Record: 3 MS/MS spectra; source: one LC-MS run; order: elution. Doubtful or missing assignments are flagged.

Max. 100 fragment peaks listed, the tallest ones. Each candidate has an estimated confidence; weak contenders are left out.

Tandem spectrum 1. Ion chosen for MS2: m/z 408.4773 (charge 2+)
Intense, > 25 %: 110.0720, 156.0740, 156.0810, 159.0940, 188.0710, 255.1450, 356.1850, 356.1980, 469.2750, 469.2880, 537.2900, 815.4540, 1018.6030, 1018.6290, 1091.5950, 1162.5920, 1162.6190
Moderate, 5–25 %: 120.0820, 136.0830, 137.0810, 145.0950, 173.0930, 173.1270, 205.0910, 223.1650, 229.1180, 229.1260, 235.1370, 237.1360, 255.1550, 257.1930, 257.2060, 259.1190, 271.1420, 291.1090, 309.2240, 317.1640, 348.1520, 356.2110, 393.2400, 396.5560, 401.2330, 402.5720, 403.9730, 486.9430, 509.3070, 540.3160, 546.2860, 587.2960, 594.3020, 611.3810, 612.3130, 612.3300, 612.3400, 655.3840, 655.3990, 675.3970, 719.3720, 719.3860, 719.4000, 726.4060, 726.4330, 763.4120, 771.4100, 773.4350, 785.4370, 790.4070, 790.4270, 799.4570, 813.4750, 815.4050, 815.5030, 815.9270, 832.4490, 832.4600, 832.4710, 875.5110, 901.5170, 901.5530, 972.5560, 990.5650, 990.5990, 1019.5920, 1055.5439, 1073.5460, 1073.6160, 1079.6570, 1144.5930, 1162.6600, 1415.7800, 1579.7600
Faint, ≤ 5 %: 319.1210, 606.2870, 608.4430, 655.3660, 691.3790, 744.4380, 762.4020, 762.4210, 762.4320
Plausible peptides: unidentified
Measured neutral mass: 814.940 Da

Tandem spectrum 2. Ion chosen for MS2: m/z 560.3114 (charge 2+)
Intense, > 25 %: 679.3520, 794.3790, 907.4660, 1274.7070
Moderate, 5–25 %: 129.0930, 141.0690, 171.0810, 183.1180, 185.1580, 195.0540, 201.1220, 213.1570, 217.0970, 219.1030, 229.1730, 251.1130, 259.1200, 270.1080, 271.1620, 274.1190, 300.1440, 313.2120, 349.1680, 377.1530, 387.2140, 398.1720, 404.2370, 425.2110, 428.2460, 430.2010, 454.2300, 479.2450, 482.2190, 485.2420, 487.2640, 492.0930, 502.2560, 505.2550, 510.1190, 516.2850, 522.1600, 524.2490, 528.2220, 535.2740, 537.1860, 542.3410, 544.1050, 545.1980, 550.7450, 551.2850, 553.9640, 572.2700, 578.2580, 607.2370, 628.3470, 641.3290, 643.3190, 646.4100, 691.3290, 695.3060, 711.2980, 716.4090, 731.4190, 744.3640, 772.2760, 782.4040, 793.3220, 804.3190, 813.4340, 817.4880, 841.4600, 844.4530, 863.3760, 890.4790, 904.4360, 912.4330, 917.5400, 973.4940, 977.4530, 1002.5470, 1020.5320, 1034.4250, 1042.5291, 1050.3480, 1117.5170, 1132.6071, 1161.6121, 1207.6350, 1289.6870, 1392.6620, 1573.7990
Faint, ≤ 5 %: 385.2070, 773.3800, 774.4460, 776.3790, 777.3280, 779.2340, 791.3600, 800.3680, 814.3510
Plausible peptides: unassigned
Measured neutral mass: 1118.608 Da

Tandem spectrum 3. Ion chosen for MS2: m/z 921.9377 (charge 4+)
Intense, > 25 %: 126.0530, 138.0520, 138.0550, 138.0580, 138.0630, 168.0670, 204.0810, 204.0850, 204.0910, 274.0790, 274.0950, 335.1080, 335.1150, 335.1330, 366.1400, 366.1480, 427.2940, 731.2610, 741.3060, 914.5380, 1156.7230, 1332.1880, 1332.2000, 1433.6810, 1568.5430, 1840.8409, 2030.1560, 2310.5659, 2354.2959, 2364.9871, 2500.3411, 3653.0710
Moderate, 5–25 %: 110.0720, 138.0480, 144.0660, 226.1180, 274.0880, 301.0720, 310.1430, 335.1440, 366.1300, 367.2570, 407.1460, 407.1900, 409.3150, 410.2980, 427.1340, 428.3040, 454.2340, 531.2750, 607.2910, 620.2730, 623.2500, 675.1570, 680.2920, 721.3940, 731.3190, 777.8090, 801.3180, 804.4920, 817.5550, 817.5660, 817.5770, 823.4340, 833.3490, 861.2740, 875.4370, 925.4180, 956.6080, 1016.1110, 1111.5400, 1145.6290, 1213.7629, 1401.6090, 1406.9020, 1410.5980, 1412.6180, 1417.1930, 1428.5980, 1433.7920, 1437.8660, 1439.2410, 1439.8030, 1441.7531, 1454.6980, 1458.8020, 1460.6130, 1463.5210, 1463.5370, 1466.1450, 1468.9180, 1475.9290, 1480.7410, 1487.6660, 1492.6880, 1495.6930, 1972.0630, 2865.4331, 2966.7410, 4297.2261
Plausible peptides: unknown
Measured neutral mass: 3683.722 Da

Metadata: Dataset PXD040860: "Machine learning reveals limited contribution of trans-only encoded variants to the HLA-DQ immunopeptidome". organism=Homo sapiens. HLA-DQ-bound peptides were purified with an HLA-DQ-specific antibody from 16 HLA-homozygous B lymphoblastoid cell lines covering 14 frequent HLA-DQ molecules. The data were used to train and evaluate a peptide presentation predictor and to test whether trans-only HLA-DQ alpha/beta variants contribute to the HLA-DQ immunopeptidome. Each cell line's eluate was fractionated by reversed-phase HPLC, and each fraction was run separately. Recorded for this sample: run type: fraction series; strain: IHW09052; material: HLA-homozygous B lymphoblastoid cells; medium: RPMI with 15% fetal bovine serum and sodium pyruvate; extract: HLA-DQ-bound peptides (SPVL3 antibody affinity eluate); fraction: RP-HPLC fraction 19. The samples were not digested with a protease. Instrument = TripleTOF 5600.